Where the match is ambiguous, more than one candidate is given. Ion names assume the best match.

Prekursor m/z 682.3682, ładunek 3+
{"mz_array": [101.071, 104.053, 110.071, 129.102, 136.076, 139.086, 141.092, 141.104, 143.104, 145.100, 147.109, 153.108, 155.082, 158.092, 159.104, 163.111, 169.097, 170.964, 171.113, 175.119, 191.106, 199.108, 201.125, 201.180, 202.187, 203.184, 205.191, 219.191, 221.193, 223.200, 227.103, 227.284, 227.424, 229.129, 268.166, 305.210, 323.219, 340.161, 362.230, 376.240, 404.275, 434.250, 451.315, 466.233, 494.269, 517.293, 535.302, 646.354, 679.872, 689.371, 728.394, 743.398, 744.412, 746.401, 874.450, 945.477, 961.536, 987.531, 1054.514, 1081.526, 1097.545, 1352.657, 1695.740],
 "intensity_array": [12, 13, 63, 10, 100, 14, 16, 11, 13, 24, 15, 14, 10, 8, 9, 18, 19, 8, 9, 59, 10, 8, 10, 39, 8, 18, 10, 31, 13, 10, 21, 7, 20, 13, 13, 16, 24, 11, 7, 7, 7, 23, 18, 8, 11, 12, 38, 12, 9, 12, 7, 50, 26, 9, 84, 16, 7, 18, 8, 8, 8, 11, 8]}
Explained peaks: 175.12: y1 | 646.35: y6 | 743.40: y7 | 945.48: y9 | 434.25: b1 | 535.30: b2 | 689.37: b4 | 746.40: b5 | 874.45: b6 | 987.53: b7 | 158.09: y1-NH3 | 517.29: b2-H2O | 728.39: b5-H2O | 268.17: int PAV | 340.16: int PGGQ | 101.07: Q immonium | 104.05: M immonium | 305.21: whole tag
Match: (+304.21)-ETPGGQLLAMPAVSVDR
Confidence: almost certain, 99%
Mods: an iTRAQ 8-plex tag on the N-terminus; Chemical formula: C81[13C]7H149N24[15N]O28S; Monoisotopic mass: 2044.0930 Da; Precursor error: -5.0 ppm; Matched intensity: 36%; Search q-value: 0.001; Protein's organism: Capra hircus

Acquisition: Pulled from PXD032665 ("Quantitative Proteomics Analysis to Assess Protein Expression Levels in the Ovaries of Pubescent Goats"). The sample was sourced from Capra hircus. The sample: strain: Anhui white goat; material: ovary; itraq mix: prepubertal and pubertal ovaries. Protease for the digest: trypsin. The mass spectrometer used for acquisition was Q Exactive HF.